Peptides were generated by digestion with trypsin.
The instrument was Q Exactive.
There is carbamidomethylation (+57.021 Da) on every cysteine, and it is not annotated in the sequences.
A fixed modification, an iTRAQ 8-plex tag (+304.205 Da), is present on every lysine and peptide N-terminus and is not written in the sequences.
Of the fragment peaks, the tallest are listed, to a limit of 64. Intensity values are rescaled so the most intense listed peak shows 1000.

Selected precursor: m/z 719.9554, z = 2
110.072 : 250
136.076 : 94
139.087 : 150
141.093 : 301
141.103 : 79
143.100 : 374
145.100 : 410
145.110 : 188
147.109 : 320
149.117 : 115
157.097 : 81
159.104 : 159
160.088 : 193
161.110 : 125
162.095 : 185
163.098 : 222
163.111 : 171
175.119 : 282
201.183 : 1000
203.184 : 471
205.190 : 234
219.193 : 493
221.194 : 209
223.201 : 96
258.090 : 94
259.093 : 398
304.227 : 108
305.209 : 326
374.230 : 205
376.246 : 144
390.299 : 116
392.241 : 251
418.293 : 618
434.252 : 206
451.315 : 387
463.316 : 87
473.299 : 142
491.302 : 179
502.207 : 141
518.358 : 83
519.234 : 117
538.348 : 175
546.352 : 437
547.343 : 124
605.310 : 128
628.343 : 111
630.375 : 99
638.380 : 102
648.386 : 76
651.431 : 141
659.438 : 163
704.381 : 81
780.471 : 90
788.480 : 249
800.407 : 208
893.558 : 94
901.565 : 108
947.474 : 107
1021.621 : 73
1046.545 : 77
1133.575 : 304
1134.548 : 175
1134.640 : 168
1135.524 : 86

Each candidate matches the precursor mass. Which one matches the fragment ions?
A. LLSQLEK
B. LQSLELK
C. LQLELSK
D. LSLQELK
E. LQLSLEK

The peptide is LQLELSK (C). The counts of b and y ions that match are 3 for A, 5 for B, 11 for C, 3 for D and 7 for E.

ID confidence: almost certain, 99%
Peak identities: [(418.293, "b1"), (546.352, "b2"), (451.315, "y1"), (305.209, "intact tag"), (788.480, "b4"), (538.348, "y2"), (659.438, "b3"), (651.431, "y3"), (390.299, "a1"), (901.565, "b5"), (893.558, "y5"), (780.471, "y4"), (518.358, "a2"), (1021.621, "y6")]